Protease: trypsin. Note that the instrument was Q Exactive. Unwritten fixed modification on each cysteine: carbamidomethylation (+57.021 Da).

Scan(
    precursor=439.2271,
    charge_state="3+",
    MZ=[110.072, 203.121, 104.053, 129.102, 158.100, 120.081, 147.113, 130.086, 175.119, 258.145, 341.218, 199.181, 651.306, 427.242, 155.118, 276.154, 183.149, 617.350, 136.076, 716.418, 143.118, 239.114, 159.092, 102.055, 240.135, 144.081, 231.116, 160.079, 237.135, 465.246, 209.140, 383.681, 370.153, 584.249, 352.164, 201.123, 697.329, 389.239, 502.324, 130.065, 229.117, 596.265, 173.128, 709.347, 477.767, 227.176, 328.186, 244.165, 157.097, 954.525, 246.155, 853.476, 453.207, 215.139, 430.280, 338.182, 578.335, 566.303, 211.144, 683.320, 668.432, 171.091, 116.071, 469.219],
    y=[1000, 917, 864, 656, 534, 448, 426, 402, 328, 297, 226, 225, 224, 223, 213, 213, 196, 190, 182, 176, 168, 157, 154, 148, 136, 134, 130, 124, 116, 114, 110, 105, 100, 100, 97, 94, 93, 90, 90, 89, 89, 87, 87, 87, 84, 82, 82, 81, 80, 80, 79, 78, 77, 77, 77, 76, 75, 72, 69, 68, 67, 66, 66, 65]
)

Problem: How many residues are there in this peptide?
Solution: It contains 11 residues.

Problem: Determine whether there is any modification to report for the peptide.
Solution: No.

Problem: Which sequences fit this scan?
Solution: MVMTHVDLIEK
Confidence: confident
Runners-up: none

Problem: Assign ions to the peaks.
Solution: 102.06 (Imm-E), 104.05 (Imm-M), 110.07 (Imm-H), 129.10 (y1-H2O), 130.09 (y1-NH3), 147.11 (y1), 199.18 (int LI-CO), 201.12 (int DL-CO), 203.12 (a2), 209.14 (int HV-CO), 227.18 (int LI), 229.12 (int DL), 231.12 (b2), 237.14 (int HV), 239.11 (int TH), 258.15 (y2-H2O), 276.15 (y2), 328.19 (int VDL), 338.18 (int THV), 352.16 (int HVD), 370.15 (int MTH), 389.24 (y3), 427.24 (y7²⁺), 453.21 (int THVD), 465.25 (int HVDL), 469.22 (int VMTH), 477.77 (y8²⁺), 502.32 (y4), 617.35 (y5), 716.42 (y6), 853.48 (y7), 954.53 (y8)

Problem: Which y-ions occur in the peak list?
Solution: y1, y2, y3, y4, y5, y6, y7 and y8.

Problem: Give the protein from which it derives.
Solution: DNA-directed RNA polymerases I, II, and III subunit RPABC5 (NCU02605, Q7SG15), residues 49 to 59.